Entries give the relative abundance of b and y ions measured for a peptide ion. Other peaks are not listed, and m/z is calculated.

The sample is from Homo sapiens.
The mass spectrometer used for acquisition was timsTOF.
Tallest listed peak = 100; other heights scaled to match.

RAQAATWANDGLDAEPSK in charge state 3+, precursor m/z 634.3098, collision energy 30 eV
331.198 80 y3
460.240 44 y4
498.278 94 b5
599.326 54 b6
628.313 66 b12++
646.304 34 y6
759.388 80 y7
785.405 100 b7
816.410 53 y8
856.442 34 b8
877.908 49 b17++
931.437 42 y9
970.485 42 b9
1045.480 47 y10
1116.517 36 y11

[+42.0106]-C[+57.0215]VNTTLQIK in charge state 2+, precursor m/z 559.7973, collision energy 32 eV
260.197 32 y2
302.117 49 b2
388.255 22 y3
416.160 20 b3
501.340 36 y4
517.208 32 b4
602.387 16 y5
618.255 22 b5
703.435 45 y6
817.478 100 y7
859.398 20 b7
916.546 11 y8
972.482 17 b8

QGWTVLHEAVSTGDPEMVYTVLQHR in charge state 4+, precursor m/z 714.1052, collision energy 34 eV
440.236 27 y3
473.214 28 b4
511.756 45 b9++
553.320 54 y4
572.283 47 b5
573.808 50 y9++
686.856 100 y11++
741.355 33 b14++
916.500 22 y7
951.468 41 b8
1015.568 13 y8
1141.565 44 y20++

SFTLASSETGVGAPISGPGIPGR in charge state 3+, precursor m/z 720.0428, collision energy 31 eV
235.108 30 b2
329.193 58 y3
336.155 22 b3
449.239 44 b4
475.775 55 y10++
499.299 70 y5
511.293 59 y11++
520.277 39 b5
589.338 96 y13++
596.352 100 y6
607.309 45 b6
653.373 46 y7
732.894 61 y16++
740.405 75 y8
819.926 63 y18++
823.383 23 b8
855.444 51 y19++
924.431 49 b9
950.542 54 y10
981.452 43 b10
1021.579 30 y11
1078.600 48 y12
1080.521 43 b11
1177.669 44 y13
1208.579 30 b13
1418.716 39 b15

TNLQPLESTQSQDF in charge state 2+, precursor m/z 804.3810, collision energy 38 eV
216.098 66 b2
329.182 62 b3
409.172 39 y3
457.241 72 b4
496.204 100 y4
624.262 61 y5
667.377 44 b6
796.420 59 b7
812.342 48 y7
883.452 16 b8
941.385 47 y8
1112.558 32 b10
1151.521 54 y10
1199.590 59 b11
1442.676 34 b13

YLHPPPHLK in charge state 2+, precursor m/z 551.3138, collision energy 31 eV
277.155 13 b2
397.256 5 y3
414.214 50 b3
494.309 9 y4
511.266 9 b4
591.361 11 y5
608.319 7 b5
688.414 100 y6
705.372 8 b6
825.473 15 y7
842.431 4 b7
955.515 12 b8

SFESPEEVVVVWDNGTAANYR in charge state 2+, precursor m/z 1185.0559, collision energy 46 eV
452.225 61 y3
752.369 33 y7
905.389 30 b8
981.438 51 y9
1004.457 100 b9
1103.526 33 b10
1167.518 76 y10
1202.594 45 b11
1266.586 31 y11
1365.655 54 y12

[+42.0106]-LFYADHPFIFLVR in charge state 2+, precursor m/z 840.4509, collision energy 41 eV
274.187 51 y2
303.170 69 b2
387.271 57 y3
466.234 71 b3
534.340 65 y4
537.271 54 b4
647.424 75 y5
652.298 36 b5
789.357 38 b6
886.409 20 b7
891.545 100 y7
1028.604 22 y8
1143.631 83 y9
1146.562 38 b9
1214.668 34 y10
1377.731 45 y11
1406.714 34 b11
1505.783 24 b12

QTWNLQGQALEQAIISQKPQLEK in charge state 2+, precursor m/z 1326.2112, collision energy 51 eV
614.351 62 y5
771.378 100 b6
956.458 31 b8
1027.496 42 b9
1070.620 40 y9
1254.742 32 y11

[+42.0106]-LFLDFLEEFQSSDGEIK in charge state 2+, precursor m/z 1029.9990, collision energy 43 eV
303.170 71 b2
416.254 100 b3
446.261 44 y4
531.281 30 b4
561.288 37 y5
648.320 24 y6
678.350 38 b5
735.352 35 y7
791.434 73 b6
863.411 34 y8
920.476 43 b7
1010.479 56 y9
1049.519 62 b8
1139.521 37 y10
1268.564 29 y11
1381.648 48 y12
1411.678 33 b11
1528.717 70 y13

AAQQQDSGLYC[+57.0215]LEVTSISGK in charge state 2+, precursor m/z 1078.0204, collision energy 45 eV
291.166 45 y3
399.199 100 b4
491.282 52 y5
527.257 43 b5
592.330 40 y6
642.284 56 b6
729.316 70 b7
786.338 60 b8
820.441 65 y8
899.422 97 b9
1093.556 29 y10
1256.619 39 y11
1513.757 27 y14